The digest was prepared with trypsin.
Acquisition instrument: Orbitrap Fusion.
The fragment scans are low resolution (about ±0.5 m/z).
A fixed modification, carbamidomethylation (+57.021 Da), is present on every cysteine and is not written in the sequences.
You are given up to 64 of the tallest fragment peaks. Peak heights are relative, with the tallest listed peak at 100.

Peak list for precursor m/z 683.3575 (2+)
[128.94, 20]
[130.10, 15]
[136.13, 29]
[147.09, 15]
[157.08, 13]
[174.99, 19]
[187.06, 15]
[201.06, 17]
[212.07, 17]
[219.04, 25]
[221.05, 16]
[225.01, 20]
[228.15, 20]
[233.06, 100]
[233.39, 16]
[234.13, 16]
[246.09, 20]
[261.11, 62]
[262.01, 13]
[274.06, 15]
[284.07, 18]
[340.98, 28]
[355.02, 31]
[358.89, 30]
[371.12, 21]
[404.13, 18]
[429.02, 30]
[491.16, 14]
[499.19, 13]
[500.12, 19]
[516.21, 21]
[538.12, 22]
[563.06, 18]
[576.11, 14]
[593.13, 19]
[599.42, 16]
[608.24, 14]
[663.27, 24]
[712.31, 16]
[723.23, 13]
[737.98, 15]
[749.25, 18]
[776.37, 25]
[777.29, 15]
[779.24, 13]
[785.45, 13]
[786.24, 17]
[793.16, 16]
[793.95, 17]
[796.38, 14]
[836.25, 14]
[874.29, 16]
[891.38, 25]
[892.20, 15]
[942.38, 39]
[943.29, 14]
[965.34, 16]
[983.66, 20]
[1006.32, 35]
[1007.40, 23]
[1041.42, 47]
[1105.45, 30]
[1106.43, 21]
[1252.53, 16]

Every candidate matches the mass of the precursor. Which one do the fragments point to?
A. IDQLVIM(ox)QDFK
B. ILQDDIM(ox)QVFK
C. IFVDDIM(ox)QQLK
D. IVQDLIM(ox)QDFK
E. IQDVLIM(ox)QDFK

Choice C, IFVDDIM(ox)QQLK. Counting the matched b and y ions gives 2 for A, 3 for B, 9 for C, 3 for D and 3 for E.

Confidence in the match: 0.99
Peaks accounted for: {"y1-18": 128.94, "y1": 147.09, "a2": 233.06, "b2": 261.11, "y3-17": 371.12, "y4-17": 499.19, "y4": 516.21, "y5": 663.27, "y6": 776.37, "y6 13C": 777.29, "y7": 891.38, "y7 13C": 892.20, "y8": 1006.32, "y8 13C": 1007.40, "y9": 1105.45, "y10": 1252.53}